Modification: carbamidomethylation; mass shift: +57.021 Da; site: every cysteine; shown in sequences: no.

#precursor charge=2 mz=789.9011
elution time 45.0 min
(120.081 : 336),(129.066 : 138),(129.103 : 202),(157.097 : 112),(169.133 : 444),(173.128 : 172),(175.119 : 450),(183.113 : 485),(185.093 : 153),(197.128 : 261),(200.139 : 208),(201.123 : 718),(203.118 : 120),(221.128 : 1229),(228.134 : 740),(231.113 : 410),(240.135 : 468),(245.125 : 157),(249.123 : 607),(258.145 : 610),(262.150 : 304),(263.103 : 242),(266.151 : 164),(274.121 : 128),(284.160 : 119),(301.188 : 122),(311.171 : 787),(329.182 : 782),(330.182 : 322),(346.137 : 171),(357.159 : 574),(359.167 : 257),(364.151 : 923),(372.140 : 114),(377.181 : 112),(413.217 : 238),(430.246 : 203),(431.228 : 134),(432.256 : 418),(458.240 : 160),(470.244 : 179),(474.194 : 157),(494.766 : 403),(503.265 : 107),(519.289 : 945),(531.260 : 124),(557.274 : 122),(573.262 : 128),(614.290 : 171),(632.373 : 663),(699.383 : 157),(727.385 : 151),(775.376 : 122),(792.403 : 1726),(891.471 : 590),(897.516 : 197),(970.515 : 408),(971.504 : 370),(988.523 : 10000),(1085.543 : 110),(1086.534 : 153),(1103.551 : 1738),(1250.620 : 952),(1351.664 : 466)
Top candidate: AGVTFDPVCLSGISR (near certain, 99%)
Chemical formula: C68H111N19O22S | Calculated monoisotopic mass: 1577.7872 Da | Backbone bonds with an ion: 12 of 14 | Observed mass: 1577.788 Da | Residues whose order the peaks leave open: A1-G2, G12-I13
Annotation:
- 175.12: y(1)
- 262.15: y(2)
- 432.26: y(4)
- 519.29: y(5)
- 632.37: y(6)
- 792.40: y(7)
- 891.47: y(8)
- 988.52: y(9)
- 494.77: y(9)++
- 1103.55: y(10)
- 1250.62: y(11)
- 1351.66: y(12)
- 129.07: b(2)
- 228.13: b(3)
- 329.18: b(4)
- 245.13: y(2)-NH3
- 775.38: y(7)-NH3
- 970.52: y(9)-H2O
- 971.50: y(9)-NH3
- 1085.54: y(10)-H2O
- 1086.53: y(10)-NH3
- 311.17: b(4)-H2O
- 458.24: b(5)-H2O
- 573.26: b(6)-H2O
- 200.14: a(3)
- 301.19: a(4)
- 129.10: int(GV-CO)
- 157.10: int(GV)
- 169.13: int(PV-CO)
- 173.13: int(VT-CO)
- 183.11: int(VT-H2O)
- 197.13: int(PV)
- 201.12: int(VT)
- 221.13: int(TF-CO)
- 231.11: int(TF-H2O)
- 240.14: int(GVT-H2O)
- 249.12: int(TF)
- 258.15: int(GVT)
- 263.10: int(FD)
- 274.12: int(CL)
- 346.14: int(TFD-H2O)
- 357.16: int(PVC)
- 364.15: int(TFD)
- 470.24: int(PVCL)
- 557.27: int(PVCLS)
- 120.08: immonium F

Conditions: Experimental condition: run type: standard. For these spectra the fragmentation method was HCD. Origin: chemical peptide synthesis.